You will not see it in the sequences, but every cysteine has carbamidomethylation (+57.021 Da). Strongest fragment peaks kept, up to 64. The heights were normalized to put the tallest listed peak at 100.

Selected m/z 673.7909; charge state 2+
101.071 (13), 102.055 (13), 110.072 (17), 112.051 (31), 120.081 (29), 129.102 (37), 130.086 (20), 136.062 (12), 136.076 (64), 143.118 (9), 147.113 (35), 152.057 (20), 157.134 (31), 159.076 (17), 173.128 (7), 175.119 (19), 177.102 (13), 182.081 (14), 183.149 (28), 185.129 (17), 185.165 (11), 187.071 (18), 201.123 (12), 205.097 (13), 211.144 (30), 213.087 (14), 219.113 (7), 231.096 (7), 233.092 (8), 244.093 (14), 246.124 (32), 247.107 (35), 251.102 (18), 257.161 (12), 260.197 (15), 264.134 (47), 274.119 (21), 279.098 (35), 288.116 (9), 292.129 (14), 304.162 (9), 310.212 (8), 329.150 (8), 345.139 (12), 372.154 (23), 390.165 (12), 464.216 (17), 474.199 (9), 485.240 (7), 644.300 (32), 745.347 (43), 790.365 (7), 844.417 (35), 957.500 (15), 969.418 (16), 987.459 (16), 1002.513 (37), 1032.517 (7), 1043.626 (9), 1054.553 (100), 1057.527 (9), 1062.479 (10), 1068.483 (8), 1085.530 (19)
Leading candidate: YDVTDEDSFQK [65%] or other [35%]
Neutral mass: 1345.567 Da
What each peak is: 101.071: imm Q | 102.055: imm E | 120.081: imm F | 129.102: y1-18 | 130.086: y1-17 | 136.076: imm Y | 147.113: y1 | 251.102: a2 | 257.161: y2-18 | 279.098: b2 | 969.418: y8 | 1068.483: y9

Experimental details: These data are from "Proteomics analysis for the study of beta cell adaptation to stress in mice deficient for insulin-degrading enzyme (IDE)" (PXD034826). Sample species: Mus musculus. Sample conditions: strain: NOD; material: pancreatic islets. The peptides result from digestion with trypsin. Instrument = timsTOF. Fragment peaks have been charge-reduced to 1+ wherever their charge could be determined.